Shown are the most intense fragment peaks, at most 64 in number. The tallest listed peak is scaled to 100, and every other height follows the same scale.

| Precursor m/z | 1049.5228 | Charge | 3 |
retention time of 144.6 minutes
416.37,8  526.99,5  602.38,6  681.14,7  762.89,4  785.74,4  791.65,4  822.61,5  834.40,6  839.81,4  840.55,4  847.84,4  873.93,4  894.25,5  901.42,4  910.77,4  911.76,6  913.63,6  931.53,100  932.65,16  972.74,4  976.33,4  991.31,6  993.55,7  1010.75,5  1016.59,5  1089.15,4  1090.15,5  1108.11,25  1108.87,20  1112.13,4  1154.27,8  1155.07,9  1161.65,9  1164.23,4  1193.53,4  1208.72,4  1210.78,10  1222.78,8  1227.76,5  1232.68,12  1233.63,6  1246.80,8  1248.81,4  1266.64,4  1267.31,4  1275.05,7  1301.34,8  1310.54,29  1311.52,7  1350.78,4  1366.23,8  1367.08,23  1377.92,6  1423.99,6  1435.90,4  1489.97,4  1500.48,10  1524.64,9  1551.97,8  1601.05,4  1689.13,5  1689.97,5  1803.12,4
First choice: DNALLAQ[Deamidated]LIQDKLDAYKADDPTMGEGPDK
Est. probability: 45%
Other candidates: DNALLAQLIQDKLDAYKADDPTMGEGPDK selected as M+1, 15%; DNALLAQLIQ[Deamidated]DKLDAYKADDPTMGEGPDK, 10%
Precursor neutral mass: 3145.547 Da
Identified fragments for the leading candidate:
931.53 y9
1310.54 y24++
1367.08 y25++
932.65 y9 isotope
1232.68 y12
1210.78 y22++
1161.65 y11
416.37 y4
1366.23 b25++
1154.27 y21++
834.40 y8
1423.99 y26++
602.38 y6
1233.63 y12 isotope
913.63 y9-H2O
894.25 b16++
822.61 b8-H2O
976.33 y18++
840.55 b8

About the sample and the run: Species of origin: Bos taurus. Recorded for this sample: material: brain cortex; health: healthy; treatment: aged (16-24 years). Enzymatic digestion was performed using trypsin. Fragment spectra were generated by CID and measured on LTQ Orbitrap. Fragment masses are of low resolution, good to about 0.5 m/z.